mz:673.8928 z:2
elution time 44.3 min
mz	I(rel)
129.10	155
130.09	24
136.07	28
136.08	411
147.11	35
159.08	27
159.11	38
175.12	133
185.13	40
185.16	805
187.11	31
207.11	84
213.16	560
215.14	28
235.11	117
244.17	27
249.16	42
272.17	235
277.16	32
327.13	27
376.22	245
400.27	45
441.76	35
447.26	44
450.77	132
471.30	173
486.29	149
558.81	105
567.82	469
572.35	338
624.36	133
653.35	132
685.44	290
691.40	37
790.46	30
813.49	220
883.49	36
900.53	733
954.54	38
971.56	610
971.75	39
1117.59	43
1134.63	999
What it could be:
- VIYASQLTAKPR 0.99
Calculated mass: 1345.7718 Da; Precursor mass error: -0.5 ppm; Share of listed intensity explained: 92%; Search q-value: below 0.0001; Source protein: Elongation factor 2 (LOC101254320, A0A3Q7HMR2); Measured neutral mass: 1345.771 Da
Marked peaks:
  1134.63 y10+
  185.16 a2+
  900.53 y8+
  971.56 y9+
  213.16 b2+
  567.82 y10++
  136.08 Imm-Y
  572.35 y5+
  685.44 y6+
  376.22 b3+
  272.17 y2+
  813.49 y7+
  471.30 y4+
  486.29 y9++
  175.12 y1+
  624.36 y11++
  450.77 y8++
  235.11 internal YA
  558.81 y10-H2O++
  207.11 internal YA-CO
  400.27 y3+
  447.26 b4+
  1117.59 y10-NH3+
  249.16 internal IY-CO
  954.54 y9-NH3+
  883.49 y8-NH3+
  441.76 y8-H2O++
  277.16 internal IY
  215.14 internal LT
  159.08 internal AS

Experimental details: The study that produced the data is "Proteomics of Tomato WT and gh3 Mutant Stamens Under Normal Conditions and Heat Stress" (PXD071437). The specimen is from Solanum lycopersicum. The sample: strain: Micro-Tom; material: stamens from 10 mm floral buds. The proteins had been digested by trypsin. These spectra were measured on Q Exactive.